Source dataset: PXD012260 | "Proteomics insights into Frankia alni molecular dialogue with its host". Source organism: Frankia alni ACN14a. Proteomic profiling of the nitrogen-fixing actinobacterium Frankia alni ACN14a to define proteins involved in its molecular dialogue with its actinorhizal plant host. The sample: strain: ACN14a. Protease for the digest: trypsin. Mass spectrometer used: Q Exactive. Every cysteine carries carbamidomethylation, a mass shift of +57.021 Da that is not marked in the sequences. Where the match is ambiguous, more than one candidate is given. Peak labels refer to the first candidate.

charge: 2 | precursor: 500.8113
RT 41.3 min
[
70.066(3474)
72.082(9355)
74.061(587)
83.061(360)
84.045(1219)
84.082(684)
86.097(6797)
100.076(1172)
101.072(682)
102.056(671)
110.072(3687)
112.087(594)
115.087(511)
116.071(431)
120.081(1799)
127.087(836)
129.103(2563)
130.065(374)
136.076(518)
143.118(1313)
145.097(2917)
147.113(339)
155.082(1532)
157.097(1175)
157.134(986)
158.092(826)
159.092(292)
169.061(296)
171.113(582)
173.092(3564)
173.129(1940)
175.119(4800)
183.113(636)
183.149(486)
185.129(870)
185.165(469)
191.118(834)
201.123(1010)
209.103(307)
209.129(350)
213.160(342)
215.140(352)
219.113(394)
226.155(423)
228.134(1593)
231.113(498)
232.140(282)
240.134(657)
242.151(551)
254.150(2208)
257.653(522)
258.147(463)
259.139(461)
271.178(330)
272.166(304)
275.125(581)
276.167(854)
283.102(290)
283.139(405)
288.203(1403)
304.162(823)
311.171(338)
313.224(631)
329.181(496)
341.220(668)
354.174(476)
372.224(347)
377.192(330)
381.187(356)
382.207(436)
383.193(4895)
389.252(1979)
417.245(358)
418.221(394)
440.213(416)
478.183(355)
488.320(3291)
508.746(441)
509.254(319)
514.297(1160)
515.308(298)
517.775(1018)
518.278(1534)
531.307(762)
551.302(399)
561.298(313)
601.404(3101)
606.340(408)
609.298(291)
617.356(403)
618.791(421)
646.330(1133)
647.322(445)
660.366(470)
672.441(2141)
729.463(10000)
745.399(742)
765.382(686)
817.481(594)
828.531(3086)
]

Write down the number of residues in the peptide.
Length: 10 residues.

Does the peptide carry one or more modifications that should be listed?
No, none to report.

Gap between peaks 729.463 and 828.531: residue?
The residue matching the gap of 99.068 is valine (V), residue mass 99.068.

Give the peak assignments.
y1 = 175.12, y2 = 276.17, y3 = 389.25, y4 = 488.32, y5 = 601.40, y6 = 672.44, y7 = 729.46, y8 = 828.53, b2 = 173.09, b4 = 329.18, y1-NH3 = 158.09, y2-NH3 = 259.14, y3-NH3 = 372.22, b2-H2O = 155.08, b3-H2O = 254.15, b4-H2O = 311.17, b5-H2O = 382.21, a2 = 145.10, internal-VG-CO = 129.10, internal-VG = 157.10, internal-AL-CO = 157.13, internal-TV-CO = 173.13, internal-TV-H2O = 183.11, internal-AL = 185.13, internal-LV-CO = 185.17, internal-TV = 201.12, internal-LV = 213.16, internal-LT = 215.14, internal-VGA = 228.13, internal-TVG-H2O = 240.13, internal-GAL = 242.15, internal-TVG = 258.15, internal-VGAL = 341.22, V immonium = 72.08, T immonium = 74.06, L/I immonium = 86.10, R-NH3 immonium = 112.09

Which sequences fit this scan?
ATVGALVLTR (99%)
Likely also present: QGGGVVEKVDIWGR [z=3] - y2 = 232.14, y3 = 418.22, y4 = 531.31, y5 = 646.33, y6 = 745.40